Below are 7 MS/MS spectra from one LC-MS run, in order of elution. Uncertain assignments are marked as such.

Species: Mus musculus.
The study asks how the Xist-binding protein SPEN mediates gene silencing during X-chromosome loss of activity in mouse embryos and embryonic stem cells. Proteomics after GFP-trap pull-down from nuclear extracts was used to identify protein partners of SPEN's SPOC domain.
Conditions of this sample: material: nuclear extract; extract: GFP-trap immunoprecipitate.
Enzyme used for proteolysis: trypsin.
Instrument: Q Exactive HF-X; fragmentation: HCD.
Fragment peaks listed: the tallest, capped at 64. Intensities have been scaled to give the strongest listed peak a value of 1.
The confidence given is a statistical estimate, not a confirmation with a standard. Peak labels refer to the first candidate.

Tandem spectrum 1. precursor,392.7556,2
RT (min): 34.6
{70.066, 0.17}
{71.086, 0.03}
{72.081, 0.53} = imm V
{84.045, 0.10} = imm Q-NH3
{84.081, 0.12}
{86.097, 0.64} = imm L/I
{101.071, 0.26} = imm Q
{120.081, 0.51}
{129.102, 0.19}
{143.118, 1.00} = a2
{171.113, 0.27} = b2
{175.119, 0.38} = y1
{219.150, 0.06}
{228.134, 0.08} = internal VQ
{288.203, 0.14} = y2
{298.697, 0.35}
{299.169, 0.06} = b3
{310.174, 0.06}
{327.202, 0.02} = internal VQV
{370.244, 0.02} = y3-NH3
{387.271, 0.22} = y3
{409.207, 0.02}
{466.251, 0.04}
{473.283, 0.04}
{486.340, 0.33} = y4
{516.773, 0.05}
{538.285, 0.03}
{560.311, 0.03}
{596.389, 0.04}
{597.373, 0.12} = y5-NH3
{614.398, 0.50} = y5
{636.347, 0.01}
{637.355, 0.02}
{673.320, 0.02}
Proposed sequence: AVQVVLR [firm]
Error: -0.0 ppm
Backbone bonds with an ion: 5 of 6
Protein match: E3 SUMO-protein ligase PIAS4 (Pias4, Q9JM05)
Measured neutral mass: 783.497 Da

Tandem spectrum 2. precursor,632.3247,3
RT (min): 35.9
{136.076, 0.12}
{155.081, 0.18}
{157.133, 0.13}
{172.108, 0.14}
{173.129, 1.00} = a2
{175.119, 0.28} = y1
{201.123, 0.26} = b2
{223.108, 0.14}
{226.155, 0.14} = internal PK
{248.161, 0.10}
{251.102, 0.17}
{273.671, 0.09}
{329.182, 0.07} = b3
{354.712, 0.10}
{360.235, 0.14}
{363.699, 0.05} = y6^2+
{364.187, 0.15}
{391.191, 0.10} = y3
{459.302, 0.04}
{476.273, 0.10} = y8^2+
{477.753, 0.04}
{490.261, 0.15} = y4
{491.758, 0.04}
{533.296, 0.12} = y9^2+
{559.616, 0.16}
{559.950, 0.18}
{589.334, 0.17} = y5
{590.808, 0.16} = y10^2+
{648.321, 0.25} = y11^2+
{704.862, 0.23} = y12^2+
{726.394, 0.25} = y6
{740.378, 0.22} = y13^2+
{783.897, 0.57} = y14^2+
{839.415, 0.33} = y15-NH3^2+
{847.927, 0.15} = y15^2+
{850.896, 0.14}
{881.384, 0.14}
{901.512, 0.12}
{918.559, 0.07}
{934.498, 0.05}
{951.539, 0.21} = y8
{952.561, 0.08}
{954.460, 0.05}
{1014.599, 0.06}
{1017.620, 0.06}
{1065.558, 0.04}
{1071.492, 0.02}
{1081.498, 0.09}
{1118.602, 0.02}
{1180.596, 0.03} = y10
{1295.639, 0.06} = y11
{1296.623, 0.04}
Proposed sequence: SLQSALDDNPKHVVSER [firm]
Error: -1.2 ppm
Backbone bonds with an ion: 13 of 16
Protein match: Serine/threonine-protein kinase VRK3 (Vrk3, Q8K3G5)
Measured neutral mass: 1893.952 Da

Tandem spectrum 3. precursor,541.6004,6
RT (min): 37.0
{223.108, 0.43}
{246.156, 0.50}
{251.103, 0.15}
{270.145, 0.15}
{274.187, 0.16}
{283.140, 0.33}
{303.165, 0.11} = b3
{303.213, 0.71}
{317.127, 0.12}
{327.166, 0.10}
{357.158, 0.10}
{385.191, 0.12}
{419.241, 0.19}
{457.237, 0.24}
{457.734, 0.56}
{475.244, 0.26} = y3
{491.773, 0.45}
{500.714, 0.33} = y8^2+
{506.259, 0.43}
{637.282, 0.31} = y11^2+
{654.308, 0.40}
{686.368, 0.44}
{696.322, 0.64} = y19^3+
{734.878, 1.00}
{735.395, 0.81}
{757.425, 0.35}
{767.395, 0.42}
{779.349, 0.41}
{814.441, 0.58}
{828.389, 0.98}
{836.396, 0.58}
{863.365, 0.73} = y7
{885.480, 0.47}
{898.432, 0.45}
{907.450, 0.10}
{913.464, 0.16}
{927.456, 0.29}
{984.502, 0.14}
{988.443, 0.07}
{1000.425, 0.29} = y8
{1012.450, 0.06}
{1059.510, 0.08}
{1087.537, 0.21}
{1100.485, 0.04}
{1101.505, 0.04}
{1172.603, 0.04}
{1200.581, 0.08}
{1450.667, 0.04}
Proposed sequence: SKSPIPGQSYLGTERPSSVSSVHSEGDYHR [tentative]
Measured neutral mass: 3243.559 Da

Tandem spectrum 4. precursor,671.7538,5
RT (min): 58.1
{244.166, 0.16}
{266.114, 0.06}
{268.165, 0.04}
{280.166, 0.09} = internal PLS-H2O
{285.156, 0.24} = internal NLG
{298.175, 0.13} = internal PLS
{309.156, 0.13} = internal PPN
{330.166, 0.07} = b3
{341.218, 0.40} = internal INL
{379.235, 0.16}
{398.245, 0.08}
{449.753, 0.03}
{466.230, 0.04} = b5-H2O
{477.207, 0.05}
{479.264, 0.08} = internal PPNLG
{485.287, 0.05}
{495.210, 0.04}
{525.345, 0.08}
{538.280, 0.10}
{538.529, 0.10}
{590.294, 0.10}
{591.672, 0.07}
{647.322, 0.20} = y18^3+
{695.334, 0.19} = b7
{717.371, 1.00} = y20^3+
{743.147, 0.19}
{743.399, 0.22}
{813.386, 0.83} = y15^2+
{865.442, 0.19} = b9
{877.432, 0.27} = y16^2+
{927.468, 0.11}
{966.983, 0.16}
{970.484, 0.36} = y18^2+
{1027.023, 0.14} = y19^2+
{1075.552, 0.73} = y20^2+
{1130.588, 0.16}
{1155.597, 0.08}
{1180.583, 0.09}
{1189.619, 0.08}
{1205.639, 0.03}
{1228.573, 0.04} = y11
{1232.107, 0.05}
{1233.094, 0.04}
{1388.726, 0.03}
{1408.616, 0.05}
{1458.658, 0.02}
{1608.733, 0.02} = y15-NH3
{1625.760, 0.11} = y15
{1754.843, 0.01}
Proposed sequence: SIEGPPNLGINLPLSVKPATQNSANHSREDAK [good]
Error: -0.0 ppm
Backbone bonds with an ion: 9 of 31
Protein match: Zinc finger protein 532 (Zfp532, S4R2I9)
Measured neutral mass: 3353.733 Da

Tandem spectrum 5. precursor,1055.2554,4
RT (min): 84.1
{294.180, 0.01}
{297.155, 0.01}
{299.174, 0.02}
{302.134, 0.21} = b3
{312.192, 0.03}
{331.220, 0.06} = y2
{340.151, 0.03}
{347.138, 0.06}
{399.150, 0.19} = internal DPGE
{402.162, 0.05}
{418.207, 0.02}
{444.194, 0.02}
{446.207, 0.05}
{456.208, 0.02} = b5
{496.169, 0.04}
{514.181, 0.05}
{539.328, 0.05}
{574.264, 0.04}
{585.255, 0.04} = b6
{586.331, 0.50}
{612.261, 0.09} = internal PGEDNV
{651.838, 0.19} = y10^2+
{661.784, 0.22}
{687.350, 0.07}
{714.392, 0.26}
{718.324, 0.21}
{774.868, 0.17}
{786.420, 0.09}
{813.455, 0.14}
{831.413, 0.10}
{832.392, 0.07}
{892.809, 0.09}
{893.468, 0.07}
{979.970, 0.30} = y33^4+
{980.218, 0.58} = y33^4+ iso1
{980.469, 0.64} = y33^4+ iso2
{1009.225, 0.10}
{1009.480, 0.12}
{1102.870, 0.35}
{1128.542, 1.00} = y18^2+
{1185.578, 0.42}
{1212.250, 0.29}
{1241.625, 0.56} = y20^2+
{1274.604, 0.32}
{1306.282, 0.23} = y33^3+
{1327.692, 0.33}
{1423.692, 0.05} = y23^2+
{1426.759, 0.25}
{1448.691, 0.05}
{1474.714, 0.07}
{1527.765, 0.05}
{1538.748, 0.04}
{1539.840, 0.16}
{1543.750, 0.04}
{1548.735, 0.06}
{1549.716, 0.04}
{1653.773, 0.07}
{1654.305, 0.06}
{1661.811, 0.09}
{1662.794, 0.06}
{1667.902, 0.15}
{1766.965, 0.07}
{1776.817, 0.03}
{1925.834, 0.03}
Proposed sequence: SVDPGEDNVTEQTNHIIIPSYASWFDYNCIHVIERR [tentative]
Measured neutral mass: 4216.992 Da

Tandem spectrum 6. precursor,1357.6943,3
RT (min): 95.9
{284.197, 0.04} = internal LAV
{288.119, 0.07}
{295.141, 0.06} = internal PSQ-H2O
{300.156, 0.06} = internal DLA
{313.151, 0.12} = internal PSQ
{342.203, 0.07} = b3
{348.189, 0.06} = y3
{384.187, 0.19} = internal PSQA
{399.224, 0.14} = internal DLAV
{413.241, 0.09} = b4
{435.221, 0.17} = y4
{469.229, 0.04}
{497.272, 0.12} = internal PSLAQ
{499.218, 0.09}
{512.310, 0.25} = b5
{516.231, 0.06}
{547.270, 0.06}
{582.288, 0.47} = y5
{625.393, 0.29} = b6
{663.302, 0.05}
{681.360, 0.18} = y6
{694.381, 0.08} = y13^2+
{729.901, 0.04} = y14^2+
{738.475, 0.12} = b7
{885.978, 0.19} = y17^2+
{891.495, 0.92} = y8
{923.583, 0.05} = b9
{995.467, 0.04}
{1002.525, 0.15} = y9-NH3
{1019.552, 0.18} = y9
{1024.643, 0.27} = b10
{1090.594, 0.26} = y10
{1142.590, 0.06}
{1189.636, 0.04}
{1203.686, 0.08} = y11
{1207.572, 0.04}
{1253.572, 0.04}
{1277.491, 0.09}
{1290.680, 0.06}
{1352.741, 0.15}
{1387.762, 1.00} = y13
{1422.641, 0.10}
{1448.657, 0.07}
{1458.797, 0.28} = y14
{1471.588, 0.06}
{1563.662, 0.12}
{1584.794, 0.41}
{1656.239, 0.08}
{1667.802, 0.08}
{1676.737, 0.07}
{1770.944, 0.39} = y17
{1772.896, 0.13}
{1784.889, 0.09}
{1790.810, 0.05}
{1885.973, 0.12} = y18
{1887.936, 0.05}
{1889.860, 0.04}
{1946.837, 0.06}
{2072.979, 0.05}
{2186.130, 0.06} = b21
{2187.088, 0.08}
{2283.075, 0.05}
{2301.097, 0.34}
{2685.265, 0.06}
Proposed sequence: IDLAVLLGKTPSSMENDSSNLDPSQAPSLAQPLVFSNSK [firm]
Error: +2.3 ppm
Backbone bonds with an ion: 19 of 38
Measured neutral mass: 4070.061 Da

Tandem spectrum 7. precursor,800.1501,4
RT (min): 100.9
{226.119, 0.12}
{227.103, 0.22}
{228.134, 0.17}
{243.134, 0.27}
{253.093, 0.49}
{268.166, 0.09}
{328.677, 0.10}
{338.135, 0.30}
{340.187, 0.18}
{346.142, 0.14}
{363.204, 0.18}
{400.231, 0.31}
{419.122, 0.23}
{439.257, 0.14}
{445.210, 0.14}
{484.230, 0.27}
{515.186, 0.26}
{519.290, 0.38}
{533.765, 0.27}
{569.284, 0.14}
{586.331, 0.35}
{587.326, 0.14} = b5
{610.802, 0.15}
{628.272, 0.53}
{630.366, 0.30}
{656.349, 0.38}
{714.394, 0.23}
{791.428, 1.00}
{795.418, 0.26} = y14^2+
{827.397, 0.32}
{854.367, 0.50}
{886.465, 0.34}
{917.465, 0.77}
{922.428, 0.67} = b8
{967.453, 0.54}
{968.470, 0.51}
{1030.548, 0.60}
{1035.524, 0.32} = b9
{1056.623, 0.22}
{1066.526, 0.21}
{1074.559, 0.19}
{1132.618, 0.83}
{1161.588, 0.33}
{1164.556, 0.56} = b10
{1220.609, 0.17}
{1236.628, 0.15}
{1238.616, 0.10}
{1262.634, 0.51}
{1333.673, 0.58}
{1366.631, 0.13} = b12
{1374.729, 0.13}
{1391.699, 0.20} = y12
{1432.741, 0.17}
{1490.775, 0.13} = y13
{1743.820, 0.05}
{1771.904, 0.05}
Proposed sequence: SLRTEYGDLEVCIEVVDSVQEAIDHIHK [good]
Error: +0.1 ppm
Backbone bonds with an ion: 8 of 27
Protein match: Delta-1-pyrroline-5-carboxylate synthase (Aldh18a1, Q9Z110)
Measured neutral mass: 3196.571 Da
Another precursor seems to contribute: HDFDLPELVATMLNFHGVSTR (3+, m/z 800.40): b2 253.09, y5 519.29, b5 628.27, y6 656.35, b7 854.37, y8 917.47, b8 967.45, y9 1030.55, b9 1066.53, y10 1161.59, b11 1238.62, y11 1262.63, y12 1333.67, y13 1432.74